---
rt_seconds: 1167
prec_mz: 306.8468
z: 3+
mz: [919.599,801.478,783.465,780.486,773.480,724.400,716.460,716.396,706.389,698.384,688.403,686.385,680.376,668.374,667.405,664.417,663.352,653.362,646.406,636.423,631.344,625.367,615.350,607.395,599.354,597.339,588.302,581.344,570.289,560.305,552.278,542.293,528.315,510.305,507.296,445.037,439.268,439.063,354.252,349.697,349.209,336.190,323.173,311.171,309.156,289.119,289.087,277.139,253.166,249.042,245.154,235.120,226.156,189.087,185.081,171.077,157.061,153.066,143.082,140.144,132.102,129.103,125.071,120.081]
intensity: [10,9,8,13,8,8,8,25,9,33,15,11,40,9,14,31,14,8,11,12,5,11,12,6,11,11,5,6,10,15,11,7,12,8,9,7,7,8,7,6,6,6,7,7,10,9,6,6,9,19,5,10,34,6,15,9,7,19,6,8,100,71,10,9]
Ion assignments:
- 132.102: y1 +L
- 226.156: b2 +KP
- 354.252: b3 +K
- 528.315: b5 +SS
- 615.350: b6 +S
- 716.396: b7 +T
- 510.305: b5-H2O
- 597.339: b6-H2O
- 698.384: b7-H2O
- 349.697: b7-H2O++
- 688.403: a7
- 588.302: int PKSSST
ID: KPKSSSTAL (0.99)
Mods: none
Chemical formula: C39H71N11O14
Mass error: +0.4 ppm
Source protein: Protein ELYS (AHCTF1, Q8WYP5)
Protein positions: 1339-1347
Precursor neutral mass: 917.519 Da

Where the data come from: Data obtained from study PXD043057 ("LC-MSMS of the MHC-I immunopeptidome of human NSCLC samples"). Sample: Homo sapiens. Digestion protocol: none (no protease). Acquisition instrument: orbitrap.